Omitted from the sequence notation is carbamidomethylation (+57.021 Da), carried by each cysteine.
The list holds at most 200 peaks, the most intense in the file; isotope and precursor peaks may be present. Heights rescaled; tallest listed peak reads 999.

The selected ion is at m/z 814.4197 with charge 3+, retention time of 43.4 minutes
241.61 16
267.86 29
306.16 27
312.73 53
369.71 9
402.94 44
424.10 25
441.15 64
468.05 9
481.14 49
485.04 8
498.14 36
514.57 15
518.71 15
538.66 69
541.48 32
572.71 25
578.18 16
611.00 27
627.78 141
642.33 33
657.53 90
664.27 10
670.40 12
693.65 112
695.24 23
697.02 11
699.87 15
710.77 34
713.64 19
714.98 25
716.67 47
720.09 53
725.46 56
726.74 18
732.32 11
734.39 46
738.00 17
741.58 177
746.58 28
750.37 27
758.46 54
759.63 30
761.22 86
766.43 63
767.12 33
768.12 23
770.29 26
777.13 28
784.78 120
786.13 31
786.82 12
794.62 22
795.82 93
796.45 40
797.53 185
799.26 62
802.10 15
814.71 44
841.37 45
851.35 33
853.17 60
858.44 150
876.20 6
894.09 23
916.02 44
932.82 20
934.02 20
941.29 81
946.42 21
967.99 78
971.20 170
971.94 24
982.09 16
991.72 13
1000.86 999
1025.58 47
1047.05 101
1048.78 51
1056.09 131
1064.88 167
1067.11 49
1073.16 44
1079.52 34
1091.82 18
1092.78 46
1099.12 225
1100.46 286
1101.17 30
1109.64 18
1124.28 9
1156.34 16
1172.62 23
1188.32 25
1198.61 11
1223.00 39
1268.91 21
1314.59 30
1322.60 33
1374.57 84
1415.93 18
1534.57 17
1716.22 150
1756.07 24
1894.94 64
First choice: AAVAQGLDADIFAVSASEADAHLAK - 99%
Chemical formula: C106H169N29O37; Calculated mass: 2440.2234 Da; Protein match: PTS system cellobiose-specific IIB component (C8U37_12055, A0A2T5IDC5); Precursor neutral mass: 2440.237 Da; Residues the ladder does not order: A1-V3, D10-I11, V14-A16, A19-K25
Matched peaks: 725.46 y_7 | 941.29 y_9 | 1198.61 y_12 | 858.44 y_17^2 | 916.02 y_18^2 | 1000.86 y_20^2 | 1064.88 y_21^2 | 1100.46 y_22^2 | 441.15 b_5 | 498.14 b_6 | 797.53 b_9 | 1025.58 b_11 | 1172.62 b_12 | 794.62 b_17^2 | 761.22 y_23-H2O^3 | 481.14 b_6-NH3 | 1047.05 b_22-H2O^2 | 1056.09 b_22^2 or y_21-H2O^2

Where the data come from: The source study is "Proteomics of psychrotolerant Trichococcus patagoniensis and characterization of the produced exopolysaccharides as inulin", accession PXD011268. The sample is from Trichococcus patagoniensis. Conditions of this sample: strain: DSM 18806T; material: cells; treatment: growth at 30 °C; extract: French press lysate, in-gel tryptic digest; fraction: gel slice d. Protein cleavage by trypsin. MS instrument: LTQ Orbitrap | fragmentation: CID. Expect fragment mass errors of up to 0.5 m/z.